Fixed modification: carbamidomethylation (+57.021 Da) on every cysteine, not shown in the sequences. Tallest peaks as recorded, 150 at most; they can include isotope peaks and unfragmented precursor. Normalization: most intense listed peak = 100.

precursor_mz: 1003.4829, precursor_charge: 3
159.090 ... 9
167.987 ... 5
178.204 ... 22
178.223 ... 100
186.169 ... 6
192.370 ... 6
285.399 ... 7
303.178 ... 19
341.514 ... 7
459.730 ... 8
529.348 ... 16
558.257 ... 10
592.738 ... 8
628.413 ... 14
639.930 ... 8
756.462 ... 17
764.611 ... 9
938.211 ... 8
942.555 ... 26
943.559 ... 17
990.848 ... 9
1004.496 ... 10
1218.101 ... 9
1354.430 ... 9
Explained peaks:
imm. W: 159.090
y3: 303.178
y5: 529.348
b5-H2O: 558.257
y6: 628.413
y7: 756.462
y8: 942.555
y8 13C: 943.559
Sequence: (-17.03)-QYTSLLGK(+114.04)M(+15.99)NSEEEDEVWQVIIGAR
Probability correct: 0.60
Alternatives: none
Measured neutral mass: 3007.427 Da

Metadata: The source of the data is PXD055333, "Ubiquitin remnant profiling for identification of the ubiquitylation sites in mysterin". Taxon: Homo sapiens. Sample details: strain: HEK293T; material: cells; genotype: mysterin RING finger and ATPase mutant (H4014N/K2426A/K2775A) overexpression; extract: K-ε-GG ubiquitin remnant peptide enrichment. The protein sample was treated with trypsin for digestion. Peptides were fragmented with HCD and the spectra were recorded on Orbitrap Fusion Lumos.